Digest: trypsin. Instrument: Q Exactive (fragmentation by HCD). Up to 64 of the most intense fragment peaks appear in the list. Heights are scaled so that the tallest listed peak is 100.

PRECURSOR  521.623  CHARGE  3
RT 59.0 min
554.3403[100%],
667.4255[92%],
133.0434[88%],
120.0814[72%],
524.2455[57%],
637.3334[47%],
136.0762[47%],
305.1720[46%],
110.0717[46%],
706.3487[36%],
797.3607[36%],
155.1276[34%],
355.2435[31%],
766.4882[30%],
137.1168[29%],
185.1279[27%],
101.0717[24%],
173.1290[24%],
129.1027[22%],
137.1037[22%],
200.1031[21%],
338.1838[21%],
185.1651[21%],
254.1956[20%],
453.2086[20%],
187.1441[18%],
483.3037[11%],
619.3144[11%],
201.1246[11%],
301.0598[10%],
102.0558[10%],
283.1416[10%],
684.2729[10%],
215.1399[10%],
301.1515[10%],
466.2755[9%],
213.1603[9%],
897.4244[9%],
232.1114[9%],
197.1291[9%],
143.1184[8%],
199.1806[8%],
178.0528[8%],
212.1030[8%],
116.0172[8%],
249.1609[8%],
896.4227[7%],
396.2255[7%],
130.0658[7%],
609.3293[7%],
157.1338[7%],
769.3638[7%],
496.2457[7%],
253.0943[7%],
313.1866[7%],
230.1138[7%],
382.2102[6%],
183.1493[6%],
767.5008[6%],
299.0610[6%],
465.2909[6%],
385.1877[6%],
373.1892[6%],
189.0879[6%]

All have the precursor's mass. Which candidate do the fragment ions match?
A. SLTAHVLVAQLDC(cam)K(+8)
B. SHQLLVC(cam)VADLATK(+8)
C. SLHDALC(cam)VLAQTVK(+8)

Candidate C: SLHDALC(cam)VLAQTVK(+8). Matched ions (b and y): 4 for A, 1 for B and 14 for C.

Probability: 99%
Fragment assignments:
101.0717,immonium Q
110.0717,immonium H
133.0434,immonium C(cam)
137.1168,y1-H2O
155.1276,y1
157.1338,internal AL-CO
173.1290,a2
185.1279,internal AL
185.1651,internal VL-CO
200.1031,internal AQ
201.1246,b2
212.1030,internal QT-H2O
213.1603,internal VL
230.1138,internal QT
253.0943,internal HD
254.1956,y2
283.1416,internal AQT-H2O
301.1515,internal AQT
313.1866,internal LAQ
338.1838,b3
355.2435,y3
373.1892,internal LC(cam)V
453.2086,b4
465.2909,y4-H2O
466.2755,y4-NH3
483.3037,y4
524.2455,b5
554.3403,y5
619.3144,b6-H2O
637.3334,b6
667.4255,y6
766.4882,y7
769.3638,a7
797.3607,b7
896.4227,b8